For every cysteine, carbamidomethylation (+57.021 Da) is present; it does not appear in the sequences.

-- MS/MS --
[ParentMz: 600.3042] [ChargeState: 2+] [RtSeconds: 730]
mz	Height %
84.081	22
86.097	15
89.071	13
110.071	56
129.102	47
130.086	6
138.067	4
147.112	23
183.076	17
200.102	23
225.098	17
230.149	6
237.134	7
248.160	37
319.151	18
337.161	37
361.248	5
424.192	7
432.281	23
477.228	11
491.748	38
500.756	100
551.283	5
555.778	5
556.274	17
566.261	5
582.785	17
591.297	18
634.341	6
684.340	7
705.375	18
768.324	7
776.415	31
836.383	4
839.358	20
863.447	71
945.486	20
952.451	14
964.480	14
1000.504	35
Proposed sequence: AQHSAASDALTK (0.99)
Mods: none; Calculated monoisotopic mass: 1198.5942 Da; Precursor error: -0.3 ppm; Cleavages seen: 9 of 11; Precursor neutral mass: 1198.594 Da
Peak identities: 84.081 (immonium K-NH3) | 86.097 (immonium L/I) | 110.071 (immonium H) | 129.102 (y(1)-H2O) | 130.086 (y(1)-NH3) | 147.112 (y(1)) | 183.076 (b(2)-NH3) | 200.102 (b(2)) | 225.098 (internal HS) | 230.149 (y(2)-H2O) | 248.160 (y(2)) | 319.151 (b(3)-H2O) | 337.161 (b(3)) | 361.248 (y(3)) | 424.192 (b(4)) | 432.281 (y(4)) | 491.748 (y(10)-H2O²⁺) | 500.756 (y(10)²⁺) | 555.778 (y(11)-H2O²⁺) | 556.274 (y(11)-NH3²⁺) | 566.261 (b(6)) | 591.297 (precursor-H2O²⁺) | 634.341 (y(6)) | 705.375 (y(7)) | 768.324 (b(8)) | 776.415 (y(8)) | 839.358 (b(9)) | 863.447 (y(9)) | 952.451 (b(10)) | 1000.504 (y(10))

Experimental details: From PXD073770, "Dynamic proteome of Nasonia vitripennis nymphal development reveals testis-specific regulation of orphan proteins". The sample was taken from Nasonia vitripennis. The proteins had been digested by trypsin. The mass spectrometer used for acquisition was Q Exactive HF.